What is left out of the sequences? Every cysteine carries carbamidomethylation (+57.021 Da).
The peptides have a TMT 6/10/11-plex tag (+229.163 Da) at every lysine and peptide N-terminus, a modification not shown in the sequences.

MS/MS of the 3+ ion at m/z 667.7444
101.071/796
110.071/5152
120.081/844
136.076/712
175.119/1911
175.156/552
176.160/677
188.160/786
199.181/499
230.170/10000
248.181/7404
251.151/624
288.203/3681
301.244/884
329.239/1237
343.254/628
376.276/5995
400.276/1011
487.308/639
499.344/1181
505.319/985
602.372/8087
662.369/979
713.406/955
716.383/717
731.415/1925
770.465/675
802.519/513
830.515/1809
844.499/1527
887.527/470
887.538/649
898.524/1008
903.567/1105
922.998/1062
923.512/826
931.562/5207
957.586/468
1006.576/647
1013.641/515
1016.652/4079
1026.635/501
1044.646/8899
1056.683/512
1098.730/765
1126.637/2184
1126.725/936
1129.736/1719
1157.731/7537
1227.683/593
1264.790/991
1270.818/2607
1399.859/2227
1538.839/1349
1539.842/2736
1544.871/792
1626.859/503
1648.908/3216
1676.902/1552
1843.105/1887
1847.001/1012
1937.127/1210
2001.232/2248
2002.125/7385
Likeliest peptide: NKETLIIEPEK (99%)
Elemental formula: C82[13C]12H160N17[15N]3O26 | Precursor mass error: -0.6 ppm | Matched intensity: 52% | Protein match: Protein phosphatase 1 regulatory subunit 12A (PPP1R12A, O14974) | Position in protein: 319-329 | Species: Homo sapiens
Annotated peaks:
101.071/796 ?
110.071/5152 ?
120.081/844 ?
136.076/712 ?
175.119/1911 ?
175.156/552 ?
176.160/677 ?
188.160/786 ?
199.181/499 ?
230.170/10000 tag ion
248.181/7404 ?
251.151/624 ?
288.203/3681 ?
301.244/884 ?
329.239/1237 ?
343.254/628 ?
376.276/5995 y1
400.276/1011 ?
487.308/639 y2-H2O
499.344/1181 ?
505.319/985 y2
602.372/8087 y3
662.369/979 ?
713.406/955 y4-H2O
716.383/717 ?
731.415/1925 y4
770.465/675 ?
802.519/513 a3
830.515/1809 b3
844.499/1527 y5
887.527/470 ?
887.538/649 ?
898.524/1008 ?
903.567/1105 a4
922.998/1062 ?
923.512/826 ?
931.562/5207 b4
957.586/468 y6
1006.576/647 ?
1013.641/515 ?
1016.652/4079 a5
1026.635/501 b5-H2O
1044.646/8899 b5
1056.683/512 ?
1098.730/765 ?
1126.637/2184 ?
1126.725/936 ?
1129.736/1719 a6
1157.731/7537 b6
1227.683/593 ?
1264.790/991 ?
1270.818/2607 b7
1399.859/2227 b8
1538.839/1349 ?
1539.842/2736 ?
1544.871/792 ?
1626.859/503 ?
1648.908/3216 ?
1676.902/1552 ?
1843.105/1887 ?
1847.001/1012 ?
1937.127/1210 ?
2001.232/2248 prec
2002.125/7385 ?

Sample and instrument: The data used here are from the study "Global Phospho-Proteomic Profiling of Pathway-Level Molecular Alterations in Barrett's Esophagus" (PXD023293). Derived from Homo sapiens. Sample conditions: material: esophageal biopsy; multiplexed: Barrett's esophagus, paired adjacent normal and non-Barrett's control biopsies. Proteins were cut into peptides with trypsin. Recorded on Q Exactive HF-X. Fragment peaks have been charge-reduced to 1+ wherever their charge could be determined.